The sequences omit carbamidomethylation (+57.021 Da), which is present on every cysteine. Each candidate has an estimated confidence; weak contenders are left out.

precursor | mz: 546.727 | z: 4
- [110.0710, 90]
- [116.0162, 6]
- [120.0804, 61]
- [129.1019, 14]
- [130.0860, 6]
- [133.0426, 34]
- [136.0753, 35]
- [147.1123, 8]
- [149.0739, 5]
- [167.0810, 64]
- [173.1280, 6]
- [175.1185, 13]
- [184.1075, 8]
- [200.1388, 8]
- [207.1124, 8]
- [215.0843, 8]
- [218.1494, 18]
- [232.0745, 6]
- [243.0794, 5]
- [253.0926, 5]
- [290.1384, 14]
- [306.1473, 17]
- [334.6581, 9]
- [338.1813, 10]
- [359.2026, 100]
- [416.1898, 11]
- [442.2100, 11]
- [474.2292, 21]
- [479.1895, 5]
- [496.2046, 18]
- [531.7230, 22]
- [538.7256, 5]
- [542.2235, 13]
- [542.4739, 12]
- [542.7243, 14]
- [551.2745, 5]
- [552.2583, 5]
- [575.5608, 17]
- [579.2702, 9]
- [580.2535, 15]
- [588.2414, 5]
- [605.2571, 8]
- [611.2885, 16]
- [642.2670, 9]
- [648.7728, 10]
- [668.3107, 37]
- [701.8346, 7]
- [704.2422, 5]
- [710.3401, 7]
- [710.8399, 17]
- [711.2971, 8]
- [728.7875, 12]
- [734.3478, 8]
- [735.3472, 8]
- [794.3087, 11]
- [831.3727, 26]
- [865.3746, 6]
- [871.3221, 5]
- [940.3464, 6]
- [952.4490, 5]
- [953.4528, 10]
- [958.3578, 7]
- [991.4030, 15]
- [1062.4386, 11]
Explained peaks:
y(1) +R 175.1185
y(3) +PS 359.2026
y(4) +D 474.2292
y(5) +H 611.2885
y(5)^2 306.1473
y(6) +G 668.3107
y(6)^2 334.6581
y(7) +Y 831.3727
y(7)^2 416.1898
y(8) +C 991.4030
y(8)^2 496.2046
y(9) +A 1062.4386
y(9)^2 531.7230
y(10)^2 +F 605.2571
y(11)^2 +S 648.7728
y(12)^2 +C 728.7875
y(13)^2 +M 794.3087
y(14)^3 +H 575.5608
y(16)^3 +SL 642.2670
b(2)-17 243.0794
b(4)-18 442.2100
b(5)-18 579.2702
b(5)-17 580.2535
b(5)-18^2 290.1384
b(6)-17 711.2971
b(7)-17 871.3221
b(8)-17 958.3578
b(8)-18^2 479.1895
b(10)-18^2 588.2414
parent-18^4 542.2235
parent-17^4 542.4739
int. AC 232.0745
int. HD 253.0926
int. SLH 338.1813
immonium H 110.0710
immonium F 120.0804
immonium C(cam) 133.0426
immonium Y 136.0753
parent-17^4+i 542.7243
Match: QMSLHMCSFACYGHDPSR
ID confidence: 99%
Competing matches: none found
Intensity explained: 75% | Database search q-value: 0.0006 | Order not fixed by the main ion series: Q1-M2, S3-L4, P16-S17

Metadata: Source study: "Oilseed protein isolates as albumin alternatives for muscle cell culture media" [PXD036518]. Sample conditions: organism: Brassica napus; material: rapeseed protein isolate; extract: alkaline extraction, acid precipitation, soluble at pH 7.2, ultrafiltration 3 kDa. Proteins were cut into peptides with trypsin. MS instrument: Orbitrap Exploris 480 | fragmentation: HCD.